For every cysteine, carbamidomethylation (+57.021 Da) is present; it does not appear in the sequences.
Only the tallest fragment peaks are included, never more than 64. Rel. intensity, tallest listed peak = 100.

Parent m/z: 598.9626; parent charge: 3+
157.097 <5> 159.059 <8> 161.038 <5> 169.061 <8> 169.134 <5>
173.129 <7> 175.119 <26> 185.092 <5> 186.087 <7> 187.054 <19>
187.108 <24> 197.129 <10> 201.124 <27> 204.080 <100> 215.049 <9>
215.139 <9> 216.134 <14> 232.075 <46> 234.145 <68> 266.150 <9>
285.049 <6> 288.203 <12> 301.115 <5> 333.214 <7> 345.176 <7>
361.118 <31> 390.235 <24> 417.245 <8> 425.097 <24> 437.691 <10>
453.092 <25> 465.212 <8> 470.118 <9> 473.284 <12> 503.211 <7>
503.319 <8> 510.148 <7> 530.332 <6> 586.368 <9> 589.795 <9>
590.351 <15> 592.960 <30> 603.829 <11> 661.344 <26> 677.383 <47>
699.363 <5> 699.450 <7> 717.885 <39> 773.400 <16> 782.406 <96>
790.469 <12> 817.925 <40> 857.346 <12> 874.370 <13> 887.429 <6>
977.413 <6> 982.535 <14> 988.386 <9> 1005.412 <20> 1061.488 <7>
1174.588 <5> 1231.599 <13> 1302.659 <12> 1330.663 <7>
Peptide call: CAEIDREMISSLGVSK [near certain]
Mods: only the fixed ones; Calculated monoisotopic mass: 1793.8652 Da; Backbone bonds with an ion: 13 of 15; Protein: DNA repair protein RAD50 (RAD50, Q92878); Protein positions: 133-148; Protein's organism: Homo sapiens; Observed mass: 1793.866 Da; Order not fixed by the main ion series: R6-E7, S15-K16
What each peak is:
a2	204.080
y14++	782.406
y2	234.145
y7	677.383
b2	232.075
y15++	817.925
y13++	717.885
b3	361.118
precursor-H2O+++	592.960
int(IS)	201.124
y12++	661.344
y4	390.235
y4-NH3++	187.108
b8	1005.412
y14-H2O++	773.400
y6	590.351
y2-H2O	216.134
b7	874.370
b7-NH3	857.346
y8	790.469
y11++	603.829
b7++	437.691
b8-NH3	988.386
y5	503.319
int(IS-CO)	173.129
int(SSLG)	345.176
b8++	503.211
y3	333.214
a8	977.413
int(GV)	157.097

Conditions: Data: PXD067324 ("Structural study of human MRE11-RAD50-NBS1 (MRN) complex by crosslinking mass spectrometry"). Organism: Homo sapiens. MRN (Expi293F) with 80 bp dsDNA, ATP and ATM crosslinked with BS3, SDS-PAGE, in-gel trypsin digestion, C18 StageTips; EASY-nLC 1200 55 cm C18 column, Orbitrap Exploris 480 DDA top10, stepped HCD; xiSEARCH crosslink search. Peptides were produced with trypsin as the protease. Run on Orbitrap Exploris 480. Fragments with a clear isotope pattern were recalculated as singly charged ions.